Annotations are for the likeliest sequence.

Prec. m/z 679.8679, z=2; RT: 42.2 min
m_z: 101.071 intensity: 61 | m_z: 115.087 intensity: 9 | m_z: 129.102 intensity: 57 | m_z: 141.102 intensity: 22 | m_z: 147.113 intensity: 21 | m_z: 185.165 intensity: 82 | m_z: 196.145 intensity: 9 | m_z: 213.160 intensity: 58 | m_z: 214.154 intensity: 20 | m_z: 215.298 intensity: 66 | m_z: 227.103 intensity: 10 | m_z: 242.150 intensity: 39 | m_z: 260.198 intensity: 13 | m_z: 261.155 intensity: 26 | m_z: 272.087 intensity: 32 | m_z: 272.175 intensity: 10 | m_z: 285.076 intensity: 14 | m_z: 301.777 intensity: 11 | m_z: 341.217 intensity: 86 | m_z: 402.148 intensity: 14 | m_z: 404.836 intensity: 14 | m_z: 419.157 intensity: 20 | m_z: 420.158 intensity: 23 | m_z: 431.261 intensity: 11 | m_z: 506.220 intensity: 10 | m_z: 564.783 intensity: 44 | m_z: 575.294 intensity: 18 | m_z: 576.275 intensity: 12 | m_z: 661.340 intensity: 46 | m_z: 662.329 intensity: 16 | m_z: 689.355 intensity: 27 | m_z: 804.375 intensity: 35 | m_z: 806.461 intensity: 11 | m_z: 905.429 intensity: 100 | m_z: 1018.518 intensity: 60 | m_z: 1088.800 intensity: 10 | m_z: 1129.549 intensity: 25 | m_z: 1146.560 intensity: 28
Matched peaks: 147.11 is y1 +K, 261.16 is y2 +N, 431.26 is y4 +GI, 689.36 is y7 +NGS, 804.38 is y8 +D, 905.43 is y9 +T, 1018.52 is y10 +I, 1146.56 is y11 +Q, 213.16 is b2 +VL, 341.22 is b3 +Q, 129.10 is y1-H2O, 1129.55 is y11-NH3, 564.78 is y11-H2O^2+, 185.17 is a2, 214.15 is int(LQ-CO), 242.15 is int(LQ), 101.07 is imm(Q)
Rank 1: VLQITDNGSGINK (prob. 99%)
Modified residues: none
Molecular formula: C57H99N17O21
Bonds covered: 8 of 12
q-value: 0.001

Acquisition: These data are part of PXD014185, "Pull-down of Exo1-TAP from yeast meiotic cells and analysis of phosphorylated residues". Sampled organism(s): Saccharomyces cerevisiae. Experimental condition: strain: VBD2070; material: meiotic cells; genotype: ndt80 deletion, Exo1-TAP, inducible CDC5; treatment: CDC5 induction; time: 8 h 15 min in meiosis (1 h 15 min after CDC5 induction); medium: sporulation medium; extract: Exo1-TAP pull-down, excised gel band. Proteins were proteolysed with trypsin. Run on Q Exactive HF-X, fragmented with HCD.